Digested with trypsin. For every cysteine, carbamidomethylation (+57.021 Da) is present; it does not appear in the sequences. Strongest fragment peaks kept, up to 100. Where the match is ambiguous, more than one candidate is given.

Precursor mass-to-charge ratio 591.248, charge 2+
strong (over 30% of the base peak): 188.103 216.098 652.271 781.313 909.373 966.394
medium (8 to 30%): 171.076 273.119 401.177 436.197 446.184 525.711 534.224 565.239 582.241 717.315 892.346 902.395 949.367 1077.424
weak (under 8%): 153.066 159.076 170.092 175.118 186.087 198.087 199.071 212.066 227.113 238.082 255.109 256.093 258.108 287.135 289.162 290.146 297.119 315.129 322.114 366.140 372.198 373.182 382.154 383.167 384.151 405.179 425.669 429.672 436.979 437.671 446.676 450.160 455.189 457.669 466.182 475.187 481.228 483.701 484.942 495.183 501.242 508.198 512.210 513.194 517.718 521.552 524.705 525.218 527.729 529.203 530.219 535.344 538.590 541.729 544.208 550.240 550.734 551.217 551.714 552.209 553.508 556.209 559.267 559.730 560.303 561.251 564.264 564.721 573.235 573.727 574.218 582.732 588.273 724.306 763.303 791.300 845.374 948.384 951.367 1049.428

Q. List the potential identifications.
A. NTGQESEM(+15.99)NR
Reliability: very strong, 99%

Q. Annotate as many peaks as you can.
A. int TG 159.076, y1 175.118, int GQ 186.087, a2 188.103, b2-H2O 198.087, b2-NH3 199.071, b2 216.098, b3-H2O 255.109, b3-NH3 256.093, int QE 258.108, b3 273.119, int TGQ 287.135, y2 289.162, int GQE-H2O 297.119, int GQE 315.129, y3-CH4SO 372.198, a4 373.182, y6-H2O^2 382.154, b4-H2O 383.167, b4-NH3 384.151, b4 401.177, y3 436.197, y7-H2O^2 446.184, y7-NH3^2 446.676, y7^2 455.189, y8-NH3^2 475.187, y8^2 483.701, y4-CH4SO 501.242, b5-H2O 512.210, b5-NH3 513.194, y9-H2O^2 525.218, y9-NH3^2 525.711, b5 530.219, y9^2 534.224, y4 565.239, precursor-H2O^2 582.241, precursor-NH3^2 582.732, y5-CH4SO 588.273, y5 652.271, y6-CH4SO 717.315, y6-H2O 763.303, y6 781.313, y7-CH4SO 845.374, y7-NH3 892.346, y8-CH4SO 902.395, y7 909.373, y8-H2O 948.384, y8-NH3 949.367, y8 966.394, y9-H2O 1049.428